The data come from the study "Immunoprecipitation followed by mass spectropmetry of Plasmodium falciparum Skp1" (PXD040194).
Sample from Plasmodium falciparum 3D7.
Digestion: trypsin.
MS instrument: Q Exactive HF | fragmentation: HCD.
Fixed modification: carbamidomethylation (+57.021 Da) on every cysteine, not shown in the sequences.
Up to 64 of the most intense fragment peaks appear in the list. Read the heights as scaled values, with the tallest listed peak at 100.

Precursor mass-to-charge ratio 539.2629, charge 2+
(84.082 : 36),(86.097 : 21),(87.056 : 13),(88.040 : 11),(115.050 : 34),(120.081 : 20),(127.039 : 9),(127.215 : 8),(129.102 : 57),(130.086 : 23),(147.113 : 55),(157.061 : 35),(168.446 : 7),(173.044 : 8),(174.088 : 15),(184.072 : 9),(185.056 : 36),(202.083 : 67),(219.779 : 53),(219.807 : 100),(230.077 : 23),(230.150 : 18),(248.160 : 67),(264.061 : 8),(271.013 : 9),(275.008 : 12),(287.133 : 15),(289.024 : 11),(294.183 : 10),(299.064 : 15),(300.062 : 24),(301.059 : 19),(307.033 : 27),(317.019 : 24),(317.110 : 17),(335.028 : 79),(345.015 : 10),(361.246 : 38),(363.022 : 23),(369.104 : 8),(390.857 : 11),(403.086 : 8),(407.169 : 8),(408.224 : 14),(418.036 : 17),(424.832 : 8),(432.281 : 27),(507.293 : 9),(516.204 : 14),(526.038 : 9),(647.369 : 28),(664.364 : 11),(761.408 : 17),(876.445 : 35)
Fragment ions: 84.082 -> imm K-17 | 86.097 -> imm L/I | 87.056 -> imm N | 88.040 -> imm D | 129.102 -> y1-18 | 130.086 -> y1-17 | 147.113 -> y1 | 174.088 -> a2 | 184.072 -> b2-18 | 185.056 -> b2-17 | 202.083 -> b2 | 230.150 -> y2-18 | 248.160 -> y2 | 317.110 -> b3 | 361.246 -> y3 | 432.281 -> y4 | 647.369 -> y6 | 761.408 -> y7 | 876.445 -> y8
Rank 1: SNDNSQALTK
Posterior probability: 99%
Mods: none | Formula: C42H72N14O19 | Calculated mass: 1076.5098 Da | Precursor mass error: +1.3 ppm | Matched intensity: 46% | Protein's organism: Plasmodium falciparum | Order taken from the database: S1-N2, S5-Q6